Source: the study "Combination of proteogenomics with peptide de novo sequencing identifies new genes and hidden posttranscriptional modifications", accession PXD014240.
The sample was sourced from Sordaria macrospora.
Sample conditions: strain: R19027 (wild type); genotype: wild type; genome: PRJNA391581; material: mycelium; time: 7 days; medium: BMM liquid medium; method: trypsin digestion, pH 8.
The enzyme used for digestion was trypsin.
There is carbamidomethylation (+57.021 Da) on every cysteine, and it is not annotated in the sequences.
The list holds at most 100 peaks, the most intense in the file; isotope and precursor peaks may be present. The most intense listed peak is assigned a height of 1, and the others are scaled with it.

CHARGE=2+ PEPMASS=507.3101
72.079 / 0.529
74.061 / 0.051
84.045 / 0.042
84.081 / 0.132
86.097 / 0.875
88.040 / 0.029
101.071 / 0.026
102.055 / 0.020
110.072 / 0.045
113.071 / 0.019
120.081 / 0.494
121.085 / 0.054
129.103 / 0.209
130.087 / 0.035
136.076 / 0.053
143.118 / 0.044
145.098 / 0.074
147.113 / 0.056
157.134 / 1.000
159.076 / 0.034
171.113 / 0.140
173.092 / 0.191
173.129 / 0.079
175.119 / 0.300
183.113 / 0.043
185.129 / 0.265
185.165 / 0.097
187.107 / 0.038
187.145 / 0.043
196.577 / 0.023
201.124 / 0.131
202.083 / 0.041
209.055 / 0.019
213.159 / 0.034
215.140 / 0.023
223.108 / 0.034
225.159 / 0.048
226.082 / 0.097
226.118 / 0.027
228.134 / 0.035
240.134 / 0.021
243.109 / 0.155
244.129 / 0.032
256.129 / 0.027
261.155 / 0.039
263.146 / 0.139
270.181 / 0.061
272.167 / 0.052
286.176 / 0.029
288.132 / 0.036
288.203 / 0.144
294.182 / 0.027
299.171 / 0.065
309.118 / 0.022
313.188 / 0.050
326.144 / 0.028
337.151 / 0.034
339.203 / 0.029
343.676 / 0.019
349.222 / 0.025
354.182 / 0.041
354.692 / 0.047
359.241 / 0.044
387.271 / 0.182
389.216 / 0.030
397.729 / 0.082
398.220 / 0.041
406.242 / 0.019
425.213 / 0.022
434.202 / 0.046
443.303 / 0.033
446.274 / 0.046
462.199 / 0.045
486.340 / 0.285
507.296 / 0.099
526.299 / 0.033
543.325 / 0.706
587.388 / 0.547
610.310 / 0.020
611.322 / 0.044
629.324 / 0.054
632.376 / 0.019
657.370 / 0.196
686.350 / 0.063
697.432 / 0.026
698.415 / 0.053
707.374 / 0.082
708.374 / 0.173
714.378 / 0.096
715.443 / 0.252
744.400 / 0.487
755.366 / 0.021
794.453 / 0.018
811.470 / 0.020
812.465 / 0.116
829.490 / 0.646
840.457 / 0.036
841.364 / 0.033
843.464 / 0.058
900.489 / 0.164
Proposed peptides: {"AINQTVVIR": "99%"}
Calculated monoisotopic mass: 1012.6029 Da
Intensity explained: 52%
Backbone bonds with an ion: 7 of 8
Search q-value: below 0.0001
Protein match: Transcription elongation factor SPT5 (SMACR_07456, A0A8S8ZBN5)
Residues: 759-767
Order not shown by the fragments: A1-I2
Assignments:
157.134  a2
86.097  immonium L/I
829.490  y7
587.388  y5
72.079  immonium V
175.119  y1
486.340  y4
185.129  b2
715.443  y6
387.271  y3
243.109  int. NQ
288.203  y2
201.124  int. TV
812.465  y7-NH3
185.165  int. VI-CO
173.129  int. TV-CO
299.171  b3
698.415  y6-NH3
74.061  immonium T
183.113  int. TV-H2O
84.045  immonium Q-NH3
228.134  int. IN
213.159  int. VI
101.071  immonium Q
697.432  y6-H2O
349.222  y6-H2O²⁺
406.242  y7-H2O²⁺